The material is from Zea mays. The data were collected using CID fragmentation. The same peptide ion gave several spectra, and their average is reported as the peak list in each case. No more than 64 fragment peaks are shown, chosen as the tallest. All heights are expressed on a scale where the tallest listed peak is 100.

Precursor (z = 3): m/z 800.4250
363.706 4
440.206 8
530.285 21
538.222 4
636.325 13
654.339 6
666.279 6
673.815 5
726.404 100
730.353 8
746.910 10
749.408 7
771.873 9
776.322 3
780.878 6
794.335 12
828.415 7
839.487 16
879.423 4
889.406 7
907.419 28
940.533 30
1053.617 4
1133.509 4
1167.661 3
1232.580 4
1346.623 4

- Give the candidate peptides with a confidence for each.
  YSWTQQLPEVNITIPVPQGTK
P(correct): 99%
Lower-ranked matches: none

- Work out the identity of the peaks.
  {"y7^2+": 363.706, "internal PEVN": 440.206, "y5": 530.285, "b4": 538.222, "internal PEVNIT": 654.339, "b5": 666.279, "y7": 726.404, "y14^2+": 746.910, "b6-18": 776.322, "b6": 794.335, "y8": 839.487, "a7": 879.423, "b7-18": 889.406, "b7": 907.419, "y9": 940.533, "y10": 1053.617, "b9": 1133.509, "y11": 1167.661, "b10": 1232.580, "b11": 1346.623}

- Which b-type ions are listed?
  b4, b5, b6, b7, b9, b10 and b11.

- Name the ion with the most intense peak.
  The ion y7 accounts for m/z 726.404: the last 7 residues (PVPQGTK), charge 1+.

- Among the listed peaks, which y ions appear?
  y5, y7, y8, y9, y10, y11 and y14.

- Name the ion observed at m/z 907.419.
  The peak at m/z 907.419 is assigned to b7, which represents the first 7 residues (YSWTQQL), charge 1+.